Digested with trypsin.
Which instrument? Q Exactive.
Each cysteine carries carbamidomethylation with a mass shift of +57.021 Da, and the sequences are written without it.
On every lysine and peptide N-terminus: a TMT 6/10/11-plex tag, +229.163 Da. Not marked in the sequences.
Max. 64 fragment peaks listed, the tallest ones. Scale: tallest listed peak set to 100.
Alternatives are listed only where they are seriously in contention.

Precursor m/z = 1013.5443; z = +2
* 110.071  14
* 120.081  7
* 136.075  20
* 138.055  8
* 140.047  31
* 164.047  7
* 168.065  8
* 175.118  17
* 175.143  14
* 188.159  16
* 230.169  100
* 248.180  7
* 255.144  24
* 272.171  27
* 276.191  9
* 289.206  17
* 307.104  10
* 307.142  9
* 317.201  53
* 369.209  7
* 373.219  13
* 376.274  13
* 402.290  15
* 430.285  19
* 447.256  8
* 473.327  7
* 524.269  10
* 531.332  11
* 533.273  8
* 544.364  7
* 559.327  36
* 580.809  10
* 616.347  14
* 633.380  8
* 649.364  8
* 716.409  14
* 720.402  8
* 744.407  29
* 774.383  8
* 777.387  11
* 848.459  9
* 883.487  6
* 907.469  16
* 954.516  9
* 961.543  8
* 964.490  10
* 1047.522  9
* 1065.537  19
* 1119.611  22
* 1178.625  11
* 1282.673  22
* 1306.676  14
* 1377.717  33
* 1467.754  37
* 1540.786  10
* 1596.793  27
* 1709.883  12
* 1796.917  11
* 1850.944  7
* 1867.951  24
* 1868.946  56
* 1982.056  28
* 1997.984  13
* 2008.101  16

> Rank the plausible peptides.
* SIEGQYGTLQAYITPR: 99%

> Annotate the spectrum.
* 136.075 = imm. Y
* 175.118 = y1
* 230.169 = tag ion
* 255.144 = y2-NH3
* 272.171 = y2
* 289.206 = a1
* 317.201 = b1
* 373.219 = y3
* 402.290 = a2
* 430.285 = b2
* 531.332 = a3
* 559.327 = b3
* 616.347 = b4
* 649.364 = y5
* 716.409 = a5
* 720.402 = y6
* 744.407 = b5
* 848.459 = y7
* 907.469 = b6
* 961.543 = y8
* 964.490 = b7
* 1047.522 = b8-H2O
* 1065.537 = b8
* 1119.611 = y10
* 1178.625 = b9
* 1282.673 = y11
* 1306.676 = b10
* 1377.717 = b11
* 1467.754 = y13
* 1540.786 = b12
* 1596.793 = y14
* 1709.883 = y15

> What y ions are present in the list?
y1, y2, y3, y5, y6, y7, y8, y10, y11, y13, y14 and y15.

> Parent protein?
Bardet-Biedl syndrome 7 protein homolog (NEMVEDRAFT_v1g103100, A7S3C1), residues 301 to 316.

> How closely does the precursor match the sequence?
A theoretical m/z of 1013.5440 puts the error at +0.3 ppm.